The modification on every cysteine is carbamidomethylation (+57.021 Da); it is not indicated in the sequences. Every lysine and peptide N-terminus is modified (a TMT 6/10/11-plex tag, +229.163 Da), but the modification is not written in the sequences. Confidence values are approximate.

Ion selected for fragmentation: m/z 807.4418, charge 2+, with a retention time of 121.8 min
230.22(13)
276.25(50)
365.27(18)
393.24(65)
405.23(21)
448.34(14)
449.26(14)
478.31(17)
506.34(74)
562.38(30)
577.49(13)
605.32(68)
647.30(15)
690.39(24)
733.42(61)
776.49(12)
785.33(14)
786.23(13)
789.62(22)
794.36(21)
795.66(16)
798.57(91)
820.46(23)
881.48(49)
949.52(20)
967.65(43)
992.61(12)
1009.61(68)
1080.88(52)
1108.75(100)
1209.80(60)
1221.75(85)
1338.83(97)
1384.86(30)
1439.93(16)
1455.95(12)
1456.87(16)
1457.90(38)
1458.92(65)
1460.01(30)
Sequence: YLVQSFIEETR
Est. probability: 99%
Alternative assignments: -
Chemical formula: C71[13C]4H117N16[15N]O22; Theoretical neutral mass: 1612.8664 Da; Error: +1.7 ppm; Matched intensity: 77%; Bond coverage: 10 of 10; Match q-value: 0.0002; Protein match: DNA damage-binding protein 1 (PAPYR_6140, A0ABQ8UL21); Position in protein: 444-454; Species: Paratrimastix pyriformis; Stretches of unproven order: none
Assignments: 276.25: y2, 365.27: a1, 393.24: b1, 405.23: y3, 478.31: a2, 506.34: b2, 577.49: a3, 605.32: b3, 647.30: y5, 733.42: b4, 776.49: y6-H2O, 794.36: y6, 798.57: precursor-H2O^2, 820.46: b5, 881.48: y7, 949.52: b6-H2O, 967.65: b6, 992.61: y8-NH3, 1009.61: y8, 1080.88: b7, 1108.75: y9, 1209.80: b8, 1221.75: y10, 1338.83: b9, 1439.93: b10

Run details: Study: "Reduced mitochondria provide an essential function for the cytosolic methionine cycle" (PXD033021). This sample is of Paratrimastix pyriformis origin. The sample: material: cells; tmt channels: differential centrifugation subcellular fractions (LOPIT). Proteolysis: trypsin. For these measurements the instrument was Orbitrap Fusion and fragmentation was done by CID. Fragment masses are of low resolution, good to about 0.5 m/z.